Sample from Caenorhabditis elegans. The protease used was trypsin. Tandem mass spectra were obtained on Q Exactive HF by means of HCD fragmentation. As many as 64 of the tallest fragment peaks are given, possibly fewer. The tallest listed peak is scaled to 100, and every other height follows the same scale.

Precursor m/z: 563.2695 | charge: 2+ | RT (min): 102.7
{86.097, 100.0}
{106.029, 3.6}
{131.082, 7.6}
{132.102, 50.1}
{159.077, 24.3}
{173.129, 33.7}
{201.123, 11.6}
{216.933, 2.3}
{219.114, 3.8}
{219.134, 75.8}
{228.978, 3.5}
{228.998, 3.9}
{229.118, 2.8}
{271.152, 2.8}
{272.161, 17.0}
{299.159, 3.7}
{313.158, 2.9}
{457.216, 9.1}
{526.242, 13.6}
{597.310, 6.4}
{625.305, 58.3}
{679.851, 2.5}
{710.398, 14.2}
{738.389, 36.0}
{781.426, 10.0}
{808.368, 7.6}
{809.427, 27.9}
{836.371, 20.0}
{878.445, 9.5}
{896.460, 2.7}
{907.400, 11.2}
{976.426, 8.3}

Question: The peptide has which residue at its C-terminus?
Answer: L/I, that is, leucine or isoleucine.

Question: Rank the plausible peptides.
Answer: NRADS[Phospho]VLASI (prob. 99%)

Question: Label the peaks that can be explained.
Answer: 86.097 = Imm-L/I, 131.082 = int(AS-CO), 132.102 = y1, 159.077 = int(AS), 201.123 = y2-H2O, 219.134 = y2, 271.152 = b2, 272.161 = y3-H2O, 313.158 = b6-H3PO4 2+, 457.216 = b4, 526.242 = b5-H3PO4, 625.305 = b6-H3PO4, 738.389 = b7-H3PO4, 808.368 = a7, 809.427 = b8-H3PO4, 836.371 = b7, 896.460 = b9-H3PO4, 907.400 = b8, 976.426 = b9-H2O

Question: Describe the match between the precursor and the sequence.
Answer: m/z calculated: 563.2686. Resulting error: +1.5 ppm.